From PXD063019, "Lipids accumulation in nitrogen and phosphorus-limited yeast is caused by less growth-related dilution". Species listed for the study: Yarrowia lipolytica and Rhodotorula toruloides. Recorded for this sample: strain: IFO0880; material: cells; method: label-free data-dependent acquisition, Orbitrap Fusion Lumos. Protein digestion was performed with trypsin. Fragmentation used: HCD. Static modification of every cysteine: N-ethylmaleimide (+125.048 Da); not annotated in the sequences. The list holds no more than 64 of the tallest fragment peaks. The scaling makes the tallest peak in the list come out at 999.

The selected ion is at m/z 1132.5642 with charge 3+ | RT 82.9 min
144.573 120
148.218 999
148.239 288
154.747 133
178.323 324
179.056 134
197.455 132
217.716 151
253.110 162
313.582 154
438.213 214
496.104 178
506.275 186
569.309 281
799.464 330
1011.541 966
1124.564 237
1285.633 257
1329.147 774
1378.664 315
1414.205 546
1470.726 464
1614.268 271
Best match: APTWLAVSGQHPIVYTGDEFSQPDGVLHAFR
Reliability: 90%
PTMs: none; Elemental formula: C156H227N41O45; Theoretical neutral mass: 3394.6735 Da; Cleavages seen: 9 of 30; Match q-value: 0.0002; Source protein: Lactonase, 7-bladed beta-propeller-domain containing protein (FGENESH: predicted gene_5.337, A0A0K3CI89); Location: 37-67; Protein's organism: Rhodotorula toruloides; Neutral mass: 3394.671 Da
Labelled peaks: y7 = 799.464; y9^2+ = 506.275; y20^2+ = 1124.564; y23^2+ = 1285.633; y24^2+ = 1329.147; y25^2+ = 1378.664; y26^2+ = 1414.205; y27^2+ = 1470.726; b5 = 569.309; b10 = 1011.541; b4-18 = 438.213